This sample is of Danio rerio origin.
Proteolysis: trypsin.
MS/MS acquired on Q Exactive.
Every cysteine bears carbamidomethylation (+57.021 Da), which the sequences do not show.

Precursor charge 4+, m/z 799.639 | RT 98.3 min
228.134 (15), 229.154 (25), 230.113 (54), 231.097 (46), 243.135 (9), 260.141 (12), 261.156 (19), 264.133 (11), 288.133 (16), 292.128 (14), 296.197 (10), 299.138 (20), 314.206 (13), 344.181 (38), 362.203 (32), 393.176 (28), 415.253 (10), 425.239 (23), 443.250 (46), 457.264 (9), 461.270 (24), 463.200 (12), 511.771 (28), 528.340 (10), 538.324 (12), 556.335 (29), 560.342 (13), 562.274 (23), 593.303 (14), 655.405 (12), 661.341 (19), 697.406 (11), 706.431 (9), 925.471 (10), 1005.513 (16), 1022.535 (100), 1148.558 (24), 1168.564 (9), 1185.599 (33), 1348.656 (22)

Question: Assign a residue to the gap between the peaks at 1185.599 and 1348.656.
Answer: The gap equals 163.057 and corresponds to tyrosine (Y), which has a residue mass of 163.063.

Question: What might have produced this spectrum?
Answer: LVTEIVQNGDDFTWTQYYPNNHVVTNK (very strong)

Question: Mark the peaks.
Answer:
261.156	y2 +NK
362.203	y3 +T
461.270	y4 +V
560.342	y5 +V
697.406	y6 +H
1022.535	y9 +PNN
511.771	y9(2+)
1185.599	y10 +Y
593.303	y10(2+)
1348.656	y11 +Y
314.206	b3 +LVT
443.250	b4 +E
556.335	b5 +I
655.405	b6 +V
1005.513	y9-NH3
1168.564	y10-NH3
296.197	b3-H2O
425.239	b4-H2O
538.324	b5-H2O
415.253	a4
528.340	a5
228.134	int(VQ)
230.113	int(TQ)
231.097	int(TE)
243.135	int(EI)
260.141	int(TW-CO)
264.133	int(QY-CO)
288.133	int(TW)
292.128	int(QY)
344.181	int(TEI)
393.176	int(TQY)
463.200	int(PNNH)
562.274	int(PNNHV)
661.341	int(PNNHVV)

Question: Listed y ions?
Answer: y2, y3, y4, y5, y6, y9, y10 and y11.

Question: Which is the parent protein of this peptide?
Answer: Gastrotropin (fabp6, Q6IMW5), residues 37 to 63.